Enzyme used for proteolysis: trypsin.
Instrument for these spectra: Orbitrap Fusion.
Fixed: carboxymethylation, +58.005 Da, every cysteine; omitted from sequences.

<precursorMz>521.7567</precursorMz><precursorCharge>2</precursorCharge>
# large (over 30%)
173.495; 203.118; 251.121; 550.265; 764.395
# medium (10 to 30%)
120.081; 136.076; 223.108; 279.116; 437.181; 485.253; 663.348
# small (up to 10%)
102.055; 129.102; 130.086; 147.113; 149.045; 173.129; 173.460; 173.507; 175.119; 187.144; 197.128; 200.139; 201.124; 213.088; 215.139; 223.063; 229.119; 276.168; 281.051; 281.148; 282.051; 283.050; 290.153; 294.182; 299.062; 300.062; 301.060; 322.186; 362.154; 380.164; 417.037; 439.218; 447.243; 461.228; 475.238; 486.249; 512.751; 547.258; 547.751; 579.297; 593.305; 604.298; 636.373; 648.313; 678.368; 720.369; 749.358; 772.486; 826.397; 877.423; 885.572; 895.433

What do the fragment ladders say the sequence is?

The precursor at m/z 521.7567, charge 2+, has a neutral mass of 1041.499 Da.

y series, read from the C-terminus, starting from water plus a proton (19.018):
y1 175.119: +156.101 = R
y2 276.168: +101.049 = T
y3 437.181: +161.013 = C(+58.01)
y4 550.265: +113.084 = L/I
y5 663.348: +113.083 = L/I
y6 764.395: +101.047 = T
y7 895.433: +131.038 = M
What is left from the last y ion to MH+: 147.07 = F

The b series is read from the N-terminus and starts from a proton (1.007):
b2 279.116: +278.109 = a gap (could be D + Y, or F + M, in either order)
b3 380.164: +101.048 = T

The matched sequence, FMTILCTR, has a theoretical mass of 1041.499 Da. The masses do not tell L from I, so that choice is not read from the ladders.

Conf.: confident, 99%
Peak assignments:
120.081 → F immonium
175.119 → y1
187.144 → int(TI-CO)
197.128 → int(TI-H2O)
215.139 → int(TI)
251.121 → a2
276.168 → y2
279.116 → b2
362.154 → b3-H2O
380.164 → b3
437.181 → y3
439.218 → y7-H2O²⁺
475.238 → b4-H2O
512.751 → precursor-H2O²⁺
550.265 → y4
663.348 → y5
764.395 → y6
877.423 → y7-H2O
895.433 → y7